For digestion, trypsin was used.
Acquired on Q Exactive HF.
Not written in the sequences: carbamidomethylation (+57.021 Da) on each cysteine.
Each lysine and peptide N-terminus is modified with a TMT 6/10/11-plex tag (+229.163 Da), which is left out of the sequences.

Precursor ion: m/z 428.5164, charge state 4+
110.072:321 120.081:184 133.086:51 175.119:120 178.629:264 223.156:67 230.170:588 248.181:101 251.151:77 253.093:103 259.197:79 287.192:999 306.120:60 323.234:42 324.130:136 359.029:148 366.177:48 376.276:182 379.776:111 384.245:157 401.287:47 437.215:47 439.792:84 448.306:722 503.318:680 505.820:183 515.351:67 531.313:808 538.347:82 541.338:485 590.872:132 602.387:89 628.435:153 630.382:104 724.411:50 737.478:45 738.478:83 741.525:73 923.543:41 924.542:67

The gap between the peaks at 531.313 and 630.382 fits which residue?
The interval measures 99.069 and matches valine (V), residue mass 99.068.

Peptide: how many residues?
The peptide has 11 residues.

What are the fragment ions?
y1+ +K (376.28); y3++ +LR (323.23); y4++ +L (379.78); y5++ +H (448.31); y6++ +D (505.82); y7++ +A (541.34); y8++ +V (590.87); b1+ +G (287.19); b2+ +P (384.25); b3+ +F (531.31); b4+ +V (630.38); y2-NH3+ (515.35); y3-NH3+ (628.44); y4-NH3+ (741.53); y5-NH3++ (439.79); a1+ (259.20); a3+ (503.32); a4+ (602.39); int. HL-CO (223.16); int. HL (251.15); int. DH (253.09); int. ADH (324.13); int. DHL (366.18); int. ADHL (437.22); imm(H) (110.07); imm(F) (120.08); intact tag (230.17)

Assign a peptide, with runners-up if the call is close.
GPFVADHLLRK
Estimated confidence: 99%

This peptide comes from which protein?
Small ribosomal subunit protein uS19 (rpsS, Q31L11), residues 8 to 18.